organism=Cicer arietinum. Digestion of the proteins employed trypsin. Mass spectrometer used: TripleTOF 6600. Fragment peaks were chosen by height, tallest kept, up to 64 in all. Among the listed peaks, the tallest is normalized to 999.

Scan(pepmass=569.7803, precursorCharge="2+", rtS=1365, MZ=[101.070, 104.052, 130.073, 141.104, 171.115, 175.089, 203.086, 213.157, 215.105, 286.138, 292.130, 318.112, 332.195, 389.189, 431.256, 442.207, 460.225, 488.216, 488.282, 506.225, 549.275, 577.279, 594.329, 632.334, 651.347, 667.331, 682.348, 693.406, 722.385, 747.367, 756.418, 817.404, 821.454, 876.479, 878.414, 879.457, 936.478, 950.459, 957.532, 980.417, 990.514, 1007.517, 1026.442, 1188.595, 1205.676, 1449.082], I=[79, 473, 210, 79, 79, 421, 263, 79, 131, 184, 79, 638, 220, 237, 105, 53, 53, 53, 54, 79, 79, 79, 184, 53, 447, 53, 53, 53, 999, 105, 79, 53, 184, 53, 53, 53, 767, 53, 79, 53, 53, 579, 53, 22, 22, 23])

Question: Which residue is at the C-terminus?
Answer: K = lysine.

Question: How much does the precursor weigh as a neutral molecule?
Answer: 1137.546 Da, obtained as 2 × (m/z − 1.00728).

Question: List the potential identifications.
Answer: MADVAGYVGQK - confident

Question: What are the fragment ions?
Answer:
- 332.195: y3
- 431.256: y4
- 594.329: y5
- 651.347: y6
- 722.385: y7
- 821.454: y8
- 936.478: y9
- 1007.517: y10
- 203.086: b2
- 318.112: b3
- 488.216: b5
- 460.225: y9-17^2+
- 175.089: a2
- 171.115: internal VA
- 215.105: internal DV
- 286.138: internal ADV
- 292.130: internal AGY
- 101.070: Imm-Q
- 104.052: Imm-M

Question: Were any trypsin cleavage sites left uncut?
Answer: Missed cleavages: none.